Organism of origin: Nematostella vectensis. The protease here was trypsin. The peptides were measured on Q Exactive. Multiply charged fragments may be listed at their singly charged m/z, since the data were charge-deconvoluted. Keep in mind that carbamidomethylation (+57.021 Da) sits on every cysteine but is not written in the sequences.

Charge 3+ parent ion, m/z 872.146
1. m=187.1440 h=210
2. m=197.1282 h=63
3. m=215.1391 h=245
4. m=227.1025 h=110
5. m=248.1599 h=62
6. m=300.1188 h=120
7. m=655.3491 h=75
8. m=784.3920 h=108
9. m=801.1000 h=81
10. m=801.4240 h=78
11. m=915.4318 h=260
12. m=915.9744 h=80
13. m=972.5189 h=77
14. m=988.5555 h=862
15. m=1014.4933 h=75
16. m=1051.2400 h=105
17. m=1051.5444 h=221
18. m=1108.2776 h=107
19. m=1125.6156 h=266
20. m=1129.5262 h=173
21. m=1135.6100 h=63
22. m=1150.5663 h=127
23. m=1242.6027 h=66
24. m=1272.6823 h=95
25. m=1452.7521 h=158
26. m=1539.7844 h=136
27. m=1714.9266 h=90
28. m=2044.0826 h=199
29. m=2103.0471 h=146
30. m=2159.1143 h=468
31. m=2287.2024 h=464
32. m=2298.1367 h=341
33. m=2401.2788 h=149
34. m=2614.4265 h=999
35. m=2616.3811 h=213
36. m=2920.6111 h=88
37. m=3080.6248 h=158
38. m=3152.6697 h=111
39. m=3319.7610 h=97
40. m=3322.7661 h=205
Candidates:
* TLLKDTLDLSELFHPGTFLNALR	fairly high, 90%
Molecular formula: C120H192N30O35; Monoisotopic mass: 2613.4166 Da; Intensity explained: 52%; Backbone bonds with an ion: 9 of 22; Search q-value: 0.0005; Protein: Uncharacterized protein (NEMVEDRAFT_v1g504, A7T6Q5); Precursor neutral mass: 2613.416 Da; Residues the ladder does not order: T1-L2, T6-D8, S10-L12, P15-R23
Fragment assignments: [(187.14, "a2"), (197.13, "b2-H2O"), (215.14, "b2"), (801.42, "y14++"), (988.56, "y9"), (1125.62, "y10"), (1272.68, "y11"), (1714.93, "y15"), (2044.08, "y18"), (2159.11, "y19"), (2287.20, "y20"), (2614.43, "prec")]